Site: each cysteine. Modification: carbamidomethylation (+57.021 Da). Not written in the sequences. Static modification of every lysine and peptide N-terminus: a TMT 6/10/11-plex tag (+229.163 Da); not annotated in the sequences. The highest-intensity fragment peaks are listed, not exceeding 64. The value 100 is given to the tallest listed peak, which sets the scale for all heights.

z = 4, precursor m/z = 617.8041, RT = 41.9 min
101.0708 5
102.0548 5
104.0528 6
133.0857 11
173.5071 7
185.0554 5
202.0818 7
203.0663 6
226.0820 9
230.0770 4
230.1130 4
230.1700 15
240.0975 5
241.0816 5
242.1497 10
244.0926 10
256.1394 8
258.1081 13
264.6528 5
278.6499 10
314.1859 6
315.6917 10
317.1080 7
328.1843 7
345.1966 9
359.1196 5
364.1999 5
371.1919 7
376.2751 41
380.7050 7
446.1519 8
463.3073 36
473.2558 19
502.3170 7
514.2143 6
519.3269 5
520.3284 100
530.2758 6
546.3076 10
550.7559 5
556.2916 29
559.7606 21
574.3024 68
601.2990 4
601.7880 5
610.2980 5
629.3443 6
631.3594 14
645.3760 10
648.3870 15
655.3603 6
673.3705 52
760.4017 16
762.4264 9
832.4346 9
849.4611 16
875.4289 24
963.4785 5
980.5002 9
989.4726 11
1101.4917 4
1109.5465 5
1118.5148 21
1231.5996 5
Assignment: DQTVSDNELQEMSNQGSK 99%
Chemical formula: C94[13C]8H168N26[15N]2O40S; Monoisotopic mass: 2467.1902 Da; Explained intensity: 84%; Bonds covered: 17 of 17; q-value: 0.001; Source protein: Clusterin (CLU, P10909); Location: 23-40; Residues the ladder does not order: none
Interpreted peaks: 376.2751 [y1], 463.3073 [y2], 520.3284 [y3], 648.3870 [y4], 762.4264 [y5], 849.4611 [y6], 980.5002 [y7], 1109.5465 [y8], 345.1966 [b1], 473.2558 [b2], 574.3024 [b3], 673.3705 [b4], 760.4017 [b5], 875.4289 [b6], 989.4726 [b7], 1118.5148 [b8], 1231.5996 [b9], 502.3170 [y3-H2O], 631.3594 [y4-NH3], 315.6917 [y4-H2O++], 832.4346 [y6-NH3], 963.4785 [y7-NH3], 610.2980 [y9-H2O++], 556.2916 [b3-H2O], 655.3603 [b4-H2O], 1101.4917 [b8-NH3], 546.3076 [a3], 645.3760 [a4], 185.0554 [int(SD-H2O)], 202.0818 [int(SN)], 203.0663 [int(SD)], 226.0820 [int(NE-H2O)], 230.0770 [int(DN)], 230.1130 [int(QT)], 240.0975 [int(QE-H2O)], 242.1497 [int(LQ)], 244.0926 [int(NE)], 258.1081 [int(QE)], 317.1080 [int(SDN)], 359.1196 [int(DNE)], 371.1919 [int(ELQ)], 446.1519 [int(SDNE)], 101.0708 [immonium Q], 102.0548 [immonium E], 104.0528 [immonium M], 230.1700 [intact tag]

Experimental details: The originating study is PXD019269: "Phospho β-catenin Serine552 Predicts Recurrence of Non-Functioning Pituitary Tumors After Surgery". Taxonomy: Homo sapiens. Experimental condition: material: pituitary tumour tissue; clinical group: non-functioning pituitary tumour; extract: TiO2 phosphopeptide enrichment; tmt channels: non-invasive/non-recurrent (126), invasive (127, 129), recurrent (130); fraction: bRPLC fraction 7. Digestion protease: trypsin. Spectra were recorded on LTQ Orbitrap using HCD fragmentation.